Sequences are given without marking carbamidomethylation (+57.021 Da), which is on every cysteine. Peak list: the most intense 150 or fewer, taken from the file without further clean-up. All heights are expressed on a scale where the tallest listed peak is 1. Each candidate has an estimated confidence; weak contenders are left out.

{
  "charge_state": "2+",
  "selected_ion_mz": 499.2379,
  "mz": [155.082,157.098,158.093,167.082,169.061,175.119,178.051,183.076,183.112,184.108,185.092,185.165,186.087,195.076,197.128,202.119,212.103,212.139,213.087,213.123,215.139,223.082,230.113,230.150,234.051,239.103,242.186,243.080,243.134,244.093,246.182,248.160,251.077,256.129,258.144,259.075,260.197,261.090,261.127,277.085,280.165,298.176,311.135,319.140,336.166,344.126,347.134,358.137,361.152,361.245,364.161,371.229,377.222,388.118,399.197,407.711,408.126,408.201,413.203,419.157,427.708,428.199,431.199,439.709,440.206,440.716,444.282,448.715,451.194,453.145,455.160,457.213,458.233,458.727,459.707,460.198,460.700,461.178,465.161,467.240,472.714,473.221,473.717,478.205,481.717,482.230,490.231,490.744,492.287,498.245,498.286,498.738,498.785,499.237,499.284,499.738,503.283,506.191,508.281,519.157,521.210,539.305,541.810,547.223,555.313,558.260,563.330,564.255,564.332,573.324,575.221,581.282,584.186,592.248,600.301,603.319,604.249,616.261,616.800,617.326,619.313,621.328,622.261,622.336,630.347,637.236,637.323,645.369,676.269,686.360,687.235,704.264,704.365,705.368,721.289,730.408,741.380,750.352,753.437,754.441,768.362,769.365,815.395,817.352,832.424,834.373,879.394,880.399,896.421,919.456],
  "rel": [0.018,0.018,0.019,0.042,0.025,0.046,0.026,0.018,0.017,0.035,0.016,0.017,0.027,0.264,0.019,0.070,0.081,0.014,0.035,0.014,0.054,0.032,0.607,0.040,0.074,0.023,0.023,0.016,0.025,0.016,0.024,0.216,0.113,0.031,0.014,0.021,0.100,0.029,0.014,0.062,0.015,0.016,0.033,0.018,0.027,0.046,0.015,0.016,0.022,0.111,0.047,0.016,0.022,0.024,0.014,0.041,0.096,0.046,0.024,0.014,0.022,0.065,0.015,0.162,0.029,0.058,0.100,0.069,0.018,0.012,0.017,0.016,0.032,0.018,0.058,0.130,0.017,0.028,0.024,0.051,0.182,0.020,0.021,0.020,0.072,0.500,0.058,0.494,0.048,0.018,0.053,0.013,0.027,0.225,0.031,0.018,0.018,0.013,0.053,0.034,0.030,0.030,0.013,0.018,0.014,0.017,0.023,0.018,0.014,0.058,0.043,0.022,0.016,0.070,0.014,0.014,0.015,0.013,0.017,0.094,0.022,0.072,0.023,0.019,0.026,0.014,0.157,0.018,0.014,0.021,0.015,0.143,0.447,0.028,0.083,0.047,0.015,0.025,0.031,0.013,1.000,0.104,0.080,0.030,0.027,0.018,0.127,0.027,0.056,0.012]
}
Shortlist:
#1 TQMEM[+15.9949]LTK: firm
Calculated mass: 996.4620 Da
Error: -0.8 ppm
Share of listed intensity explained: 46%
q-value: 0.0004
From protein: DNA repair protein RAD50 (RAD50, Q92878)
Measured neutral mass: 996.461 Da
Interpreted peaks: 202.12 = a2; 212.10 = b2-H2O; 213.09 = b2-NH3; 230.11 = b2; 230.15 = y2-H2O; 248.16 = y2; 344.13 = b3-NH3; 361.15 = b3; 361.25 = y3; 408.13 = int(MEM[+15.9949]); 439.71 = y7-H2O²⁺; 440.21 = y7-H2O²⁺+i; 444.28 = y4-CH4SO; 448.72 = y7²⁺; 467.24 = precursor-CH4SO²⁺; 490.23 = precursor-H2O²⁺; 499.24 = precursor²⁺; 499.74 = precursor²⁺+i; 508.28 = y4; 521.21 = int(MEM[+15.9949]L); 573.32 = y5-CH4SO; 619.31 = y5-H2O; 637.24 = b5; 637.32 = y5; 704.37 = y6-CH4SO; 705.37 = y6-CH4SO+i; 750.35 = y6-H2O; 768.36 = y6; 769.37 = y6+i; 832.42 = y7-CH4SO; 879.39 = y7-NH3; 880.40 = y7-NH3+i; 896.42 = y7

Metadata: Species sampled: Homo sapiens. Sample conditions: material: purified recombinant MRN complex with ATM and DNA; strain: Expi293F (expression host); treatment: BS3 crosslinking with 80 bp dsDNA, ATP and ATM; extract: in-gel trypsin digest. The proteins were cleaved with trypsin. Acquired on Orbitrap Exploris 480. The software merged each recognised isotope cluster into one peak at charge 1.